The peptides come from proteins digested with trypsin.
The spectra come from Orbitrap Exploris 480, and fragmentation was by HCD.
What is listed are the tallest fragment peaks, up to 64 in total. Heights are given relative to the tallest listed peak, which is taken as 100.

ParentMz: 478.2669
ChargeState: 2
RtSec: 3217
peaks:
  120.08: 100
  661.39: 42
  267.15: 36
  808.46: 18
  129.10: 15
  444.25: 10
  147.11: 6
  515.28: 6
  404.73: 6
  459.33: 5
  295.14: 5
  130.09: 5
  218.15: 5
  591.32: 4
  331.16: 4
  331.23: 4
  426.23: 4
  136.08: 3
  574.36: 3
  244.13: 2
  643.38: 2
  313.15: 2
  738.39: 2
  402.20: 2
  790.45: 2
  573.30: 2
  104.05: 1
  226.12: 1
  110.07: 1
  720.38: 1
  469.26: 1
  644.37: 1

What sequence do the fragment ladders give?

The neutral mass is 954.519 Da for the 2+ precursor at m/z 478.2669.

y ladder, starting at 19.018 for water plus a proton, read from the C-terminus:
y1 147.11: +128.09 = K
y2 218.15: +71.04 = A
y3 331.23: +113.08 = L/I
y4 459.33: +128.10 = K
y5 574.36: +115.03 = D
y6 661.39: +87.03 = S
y7 808.46: +147.07 = F
Delta (MH+ - last y): 147.07 = F

b series, reading in from the N-terminus, initial value a proton (1.007):
b2 295.14: +294.13 = perhaps F + F
b? 738.39: +443.25 = a gap, left open
Final b -> MH+ less water: 199.13 = a gap, perhaps A + K

The matched sequence, FFSDKIAK, has a theoretical mass of 954.517 Da. The mass differences alone cannot distinguish L from I.

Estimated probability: 99%
Assigned peaks: {"F immonium": 120.08, "y1-H2O": 129.10, "y1-NH3": 130.09, "y1": 147.11, "y2": 218.15, "DK internal": 244.13, "a2": 267.15, "b2": 295.14, "b5(2+)": 313.15, "SDK internal": 331.16, "y3": 331.23, "y7(2+)": 404.73, "SDKI internal": 444.25, "y4": 459.33, "precursor-H2O(2+)": 469.26, "y5": 574.36, "y6-H2O": 643.38, "y6-NH3": 644.37, "y6": 661.39, "b6-H2O": 720.38, "b6": 738.39, "y7-H2O": 790.45, "y7": 808.46}